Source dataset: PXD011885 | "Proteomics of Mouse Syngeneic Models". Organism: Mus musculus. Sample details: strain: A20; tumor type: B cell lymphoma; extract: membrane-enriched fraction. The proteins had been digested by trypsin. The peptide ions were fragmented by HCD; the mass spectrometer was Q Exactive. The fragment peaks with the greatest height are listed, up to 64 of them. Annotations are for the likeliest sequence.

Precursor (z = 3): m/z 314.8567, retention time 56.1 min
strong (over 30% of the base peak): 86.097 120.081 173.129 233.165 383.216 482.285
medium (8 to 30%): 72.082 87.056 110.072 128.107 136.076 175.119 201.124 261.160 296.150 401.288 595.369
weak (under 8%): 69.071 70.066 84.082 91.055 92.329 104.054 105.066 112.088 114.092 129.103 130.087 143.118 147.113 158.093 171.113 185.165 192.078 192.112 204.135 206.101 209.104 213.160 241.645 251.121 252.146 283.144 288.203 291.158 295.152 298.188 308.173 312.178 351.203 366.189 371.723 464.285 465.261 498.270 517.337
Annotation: 175.119 -> y(1); 312.178 -> y(2); 383.216 -> y(3); 192.112 -> y(3)^2+; 482.285 -> y(4); 241.645 -> y(4)^2+; 595.369 -> y(5); 298.188 -> y(5)^2+; 371.723 -> y(6)^2+; 201.124 -> b(2); 158.093 -> y(1)-NH3; 295.152 -> y(2)-NH3; 366.189 -> y(3)-NH3; 465.261 -> y(4)-NH3; 173.129 -> a(2); 143.118 -> internal-VA-CO; 171.113 -> internal-VA; 185.165 -> internal-LV-CO; 209.104 -> internal-AH; 213.160 -> internal-LV; 233.165 -> internal-IF-CO; 261.160 -> internal-IF; 308.173 -> internal-VAH; 72.082 -> imm V; 86.097 -> imm L/I; 110.072 -> imm H; 112.088 -> imm R-NH3; 120.081 -> imm F
First choice: SIFLVAHR, probability 99%
Modified residues: none
Chemical formula: C44H71N13O10
Calculated monoisotopic mass: 941.5447 Da
Mass error: +3.8 ppm
Explained intensity: 80%
Cleavages seen: 6 of 7
From protein: Signal peptidase complex subunit 2 (Spcs2, Q9CYN2)
Protein positions: 138-145
Species: Mus musculus
Observed mass: 941.548 Da
Stretches of unproven order: S1-I2